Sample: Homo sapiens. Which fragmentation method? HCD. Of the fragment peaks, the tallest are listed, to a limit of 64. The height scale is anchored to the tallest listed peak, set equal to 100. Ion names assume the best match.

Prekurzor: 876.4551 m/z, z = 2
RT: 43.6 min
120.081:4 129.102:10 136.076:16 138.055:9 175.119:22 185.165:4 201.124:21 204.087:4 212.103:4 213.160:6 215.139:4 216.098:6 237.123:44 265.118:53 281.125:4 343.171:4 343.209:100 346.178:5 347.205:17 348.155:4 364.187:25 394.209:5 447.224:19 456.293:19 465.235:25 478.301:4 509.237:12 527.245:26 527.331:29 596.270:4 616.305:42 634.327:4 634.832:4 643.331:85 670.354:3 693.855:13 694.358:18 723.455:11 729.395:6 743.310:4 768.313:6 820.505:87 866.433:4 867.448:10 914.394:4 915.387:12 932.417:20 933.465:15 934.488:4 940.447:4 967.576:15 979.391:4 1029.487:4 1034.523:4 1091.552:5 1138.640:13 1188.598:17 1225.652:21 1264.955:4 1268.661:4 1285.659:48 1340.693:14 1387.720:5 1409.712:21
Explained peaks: 175.119: y1, 343.209: y3, 456.293: y4, 527.331: y5, 723.455: y7, 820.505: y8, 967.576: y9, 1138.640: y11, 1340.693: y13, 212.103: b3, 527.245: b6, 932.417: b10, 1409.712: b15, 281.125: b4-H2O, 394.209: b5-H2O, 509.237: b6-H2O, 596.270: b7-H2O, 768.313: b9-NH3, 914.394: b10-H2O, 915.387: b10-NH3, 867.448: p-H2O++, 201.124: SI internal, 478.301: PPVAI internal, 120.081: imm F
Sequences that fit:
1) PGGSIDSGNFPPVAIPAR (0.99)
Chemical formula: C78H122N22O24
Precursor error: -2.6 ppm
Explained intensity: 45%
Cleavages seen: 11 of 17
Source protein: Disintegrin and metalloproteinase domain-containing protein 2 (ADAM2, Q99965)
Location: 652-669
Residues whose order the peaks leave open: P1-G3, S4-I5, G8-N9, P12-V13, P16-A17